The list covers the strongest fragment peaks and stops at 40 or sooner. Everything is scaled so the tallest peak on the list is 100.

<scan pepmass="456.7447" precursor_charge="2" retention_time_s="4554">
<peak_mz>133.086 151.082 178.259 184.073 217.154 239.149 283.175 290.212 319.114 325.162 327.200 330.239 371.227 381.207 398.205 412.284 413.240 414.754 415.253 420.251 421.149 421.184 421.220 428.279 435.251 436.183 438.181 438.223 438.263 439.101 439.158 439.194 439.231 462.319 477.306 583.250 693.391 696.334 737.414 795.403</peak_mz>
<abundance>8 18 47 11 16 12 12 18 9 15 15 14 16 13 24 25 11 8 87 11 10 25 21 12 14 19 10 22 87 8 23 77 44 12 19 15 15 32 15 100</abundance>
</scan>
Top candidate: GQYSFLVV 0.99
Modifications: none
Theoretical neutral mass: 911.4753 Da
Precursor error: -0.5 ppm
Cleavages seen: 4 of 7
From protein: Nucleoporin NDC1 (NDC1, Q9BTX1)
Position in protein: 138-145
Protein's organism: Homo sapiens
Matched peaks:
m/z 217.154: y_2
m/z 330.239: y_3
m/z 436.183: b_4
m/z 477.306: y_4
m/z 583.250: b_5
m/z 696.334: b_6
m/z 795.403: b_7

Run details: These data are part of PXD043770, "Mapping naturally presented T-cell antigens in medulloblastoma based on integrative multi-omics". Taxonomy: Homo sapiens. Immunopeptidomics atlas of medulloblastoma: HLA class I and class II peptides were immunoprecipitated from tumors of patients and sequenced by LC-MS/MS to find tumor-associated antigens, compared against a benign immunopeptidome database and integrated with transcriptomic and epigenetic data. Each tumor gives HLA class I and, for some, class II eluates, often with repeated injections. Sample details: material: brain tumor tissue; clinical group: medulloblastoma; extract: HLA class I immunoprecipitation (W6/32). Digestion: none; peptides measured without protease treatment. Data were collected with CID fragmentation on Orbitrap Fusion Lumos.